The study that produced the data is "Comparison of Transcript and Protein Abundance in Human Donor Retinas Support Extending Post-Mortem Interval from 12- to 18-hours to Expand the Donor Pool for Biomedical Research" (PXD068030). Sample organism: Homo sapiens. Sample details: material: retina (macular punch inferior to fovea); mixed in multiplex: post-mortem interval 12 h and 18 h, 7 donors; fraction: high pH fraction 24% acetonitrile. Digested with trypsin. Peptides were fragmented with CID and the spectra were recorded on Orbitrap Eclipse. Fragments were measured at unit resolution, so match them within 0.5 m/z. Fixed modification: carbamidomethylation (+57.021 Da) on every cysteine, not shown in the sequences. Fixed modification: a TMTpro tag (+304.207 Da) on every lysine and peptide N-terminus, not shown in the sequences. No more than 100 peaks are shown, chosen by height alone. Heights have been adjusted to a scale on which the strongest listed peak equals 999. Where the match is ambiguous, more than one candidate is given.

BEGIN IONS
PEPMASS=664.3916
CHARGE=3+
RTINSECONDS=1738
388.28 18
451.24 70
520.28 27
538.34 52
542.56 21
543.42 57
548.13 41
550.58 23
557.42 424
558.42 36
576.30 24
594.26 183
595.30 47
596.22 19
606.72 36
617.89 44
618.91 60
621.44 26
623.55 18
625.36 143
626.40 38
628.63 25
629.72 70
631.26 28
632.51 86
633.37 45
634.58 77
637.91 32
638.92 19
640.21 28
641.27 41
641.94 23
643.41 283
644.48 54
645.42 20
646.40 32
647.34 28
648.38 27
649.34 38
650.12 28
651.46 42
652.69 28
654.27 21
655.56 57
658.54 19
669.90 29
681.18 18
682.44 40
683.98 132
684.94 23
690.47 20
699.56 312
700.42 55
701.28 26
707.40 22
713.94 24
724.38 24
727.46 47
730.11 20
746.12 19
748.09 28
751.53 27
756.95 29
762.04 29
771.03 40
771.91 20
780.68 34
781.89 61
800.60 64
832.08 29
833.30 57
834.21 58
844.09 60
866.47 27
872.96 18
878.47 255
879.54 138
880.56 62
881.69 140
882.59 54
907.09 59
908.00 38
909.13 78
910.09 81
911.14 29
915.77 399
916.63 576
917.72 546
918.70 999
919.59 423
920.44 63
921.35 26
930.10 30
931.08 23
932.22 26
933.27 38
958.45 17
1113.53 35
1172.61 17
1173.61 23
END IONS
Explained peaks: 538.34: y2 +SK, 625.36: y3 +S, 724.38: y4 +V, 878.47: y6 +PG, 699.56: y8++ +SK, 756.95: y9++ +D, 594.26: b3 +SSD, 1113.53: b5 +SK, 557.42: b5++, 683.98: b8++ +PGV, 520.28: y2-H2O, 576.30: b3-H2O, 595.30: b3 M+1, 626.40: y3 M+1, 879.54: y6 M+1
Match: SSDSKPGVSSK
ID confidence: 99%
Modifications: only the fixed ones
Formula: C67[13C]21H150N16[15N]6O28
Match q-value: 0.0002
Protein match: FMR1-interacting protein NUFIP2 (NUFIP2, Q7Z417)
Protein's organism: Homo sapiens
Measured neutral mass: 1990.153 Da
Order not fixed by the main ion series: S1-S2, S4-K5, P6-G7, S10-K11